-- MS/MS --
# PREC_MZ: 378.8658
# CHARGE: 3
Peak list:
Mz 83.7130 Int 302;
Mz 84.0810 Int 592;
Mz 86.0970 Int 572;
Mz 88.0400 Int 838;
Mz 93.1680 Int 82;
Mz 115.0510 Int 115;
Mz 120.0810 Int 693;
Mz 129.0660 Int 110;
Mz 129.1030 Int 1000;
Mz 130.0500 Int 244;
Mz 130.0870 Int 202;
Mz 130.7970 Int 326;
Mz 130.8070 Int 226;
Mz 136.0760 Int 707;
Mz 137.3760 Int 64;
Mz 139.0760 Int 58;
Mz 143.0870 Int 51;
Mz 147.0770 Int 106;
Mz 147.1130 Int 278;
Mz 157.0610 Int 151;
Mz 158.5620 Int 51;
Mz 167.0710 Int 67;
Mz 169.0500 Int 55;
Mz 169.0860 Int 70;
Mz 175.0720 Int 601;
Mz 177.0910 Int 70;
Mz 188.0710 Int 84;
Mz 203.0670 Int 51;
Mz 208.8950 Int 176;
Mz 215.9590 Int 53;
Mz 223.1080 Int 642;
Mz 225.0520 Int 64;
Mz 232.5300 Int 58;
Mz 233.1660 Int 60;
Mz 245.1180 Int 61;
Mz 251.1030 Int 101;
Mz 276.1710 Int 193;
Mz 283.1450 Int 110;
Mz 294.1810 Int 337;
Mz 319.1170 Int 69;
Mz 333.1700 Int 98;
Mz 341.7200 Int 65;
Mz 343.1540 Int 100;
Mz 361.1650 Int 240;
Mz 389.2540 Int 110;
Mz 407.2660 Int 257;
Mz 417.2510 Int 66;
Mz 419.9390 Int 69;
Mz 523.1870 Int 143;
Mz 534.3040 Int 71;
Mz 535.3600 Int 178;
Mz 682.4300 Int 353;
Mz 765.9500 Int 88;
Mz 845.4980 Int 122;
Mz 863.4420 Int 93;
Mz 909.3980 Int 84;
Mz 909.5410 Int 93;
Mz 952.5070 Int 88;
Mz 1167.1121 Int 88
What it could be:
- DSSYFKIFK, 0.99
Formula: C55H79N11O15
Theoretical neutral mass: 1133.5757 Da
Bonds covered: 7 of 8
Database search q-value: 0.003
Organism: Homo sapiens
Precursor neutral mass: 1133.576 Da
Residues the ladder does not order: D1-S2
Fragment assignments: {"84.0810": "immonium K-17", "86.0970": "immonium L/I", "88.0400": "a1", "120.0810": "immonium F", "129.1030": "y1-18", "130.0870": "y1-17", "136.0760": "immonium Y", "147.1130": "y1", "175.0720": "a2", "203.0670": "b2", "223.1080": "internal SY-28", "251.1030": "internal SY", "276.1710": "y2-18", "294.1810": "y2", "341.7200": "y5(2+)", "389.2540": "y3-18", "407.2660": "y3", "535.3600": "y4", "682.4300": "y5", "845.4980": "y6"}

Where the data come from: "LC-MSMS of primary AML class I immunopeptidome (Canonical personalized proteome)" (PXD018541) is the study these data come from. Organism: Homo sapiens. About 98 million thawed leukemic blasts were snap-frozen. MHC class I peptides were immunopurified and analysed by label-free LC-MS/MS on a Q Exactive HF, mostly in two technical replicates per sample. The sample: material: leukemic blasts; clinical group: acute myeloid leukemia; extract: MHC class I peptides. The peptides were analyzed without enzymatic digestion. Spectra were acquired on Q Exactive HF.